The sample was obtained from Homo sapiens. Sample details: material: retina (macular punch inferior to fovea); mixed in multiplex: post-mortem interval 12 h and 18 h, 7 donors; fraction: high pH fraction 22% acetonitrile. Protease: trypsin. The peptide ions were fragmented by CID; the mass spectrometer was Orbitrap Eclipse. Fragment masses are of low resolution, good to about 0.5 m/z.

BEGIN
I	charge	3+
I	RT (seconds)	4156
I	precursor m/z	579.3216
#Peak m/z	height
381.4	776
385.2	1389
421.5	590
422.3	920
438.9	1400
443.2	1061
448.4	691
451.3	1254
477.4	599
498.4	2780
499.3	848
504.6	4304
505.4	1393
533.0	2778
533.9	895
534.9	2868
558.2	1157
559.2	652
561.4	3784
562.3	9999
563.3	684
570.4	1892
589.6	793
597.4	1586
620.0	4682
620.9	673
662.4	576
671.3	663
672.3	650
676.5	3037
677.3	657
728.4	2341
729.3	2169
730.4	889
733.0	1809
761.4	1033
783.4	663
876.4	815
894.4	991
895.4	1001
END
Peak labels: 385.2 is y3 | 498.4 is y4 | 597.4 is y5 | 783.4 is y7 | 662.4 is b3 | 534.9 is b6²⁺ | 570.4 is b7²⁺ | 620.0 is b8²⁺ | 676.5 is b9²⁺ | 733.0 is b10²⁺ | 561.4 is b7-H2O²⁺ | 499.3 is y4+i
Proposed peptides:
* [+304.2071]-LEDYQDAVIIPR - 90%
Mods: a TMTpro tag on the N-terminus | Molecular formula: C72[13C]7H127N17[15N]2O24 | Theoretical neutral mass: 1734.9477 Da | Intensity explained: 38% | Cleavages seen: 7 of 11 | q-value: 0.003 | Source protein: Endoribonuclease Dicer (DICER1, Q9UPY3) | Organism: Homo sapiens | Order taken from the database: L1-D3, Y4-Q5, P11-R12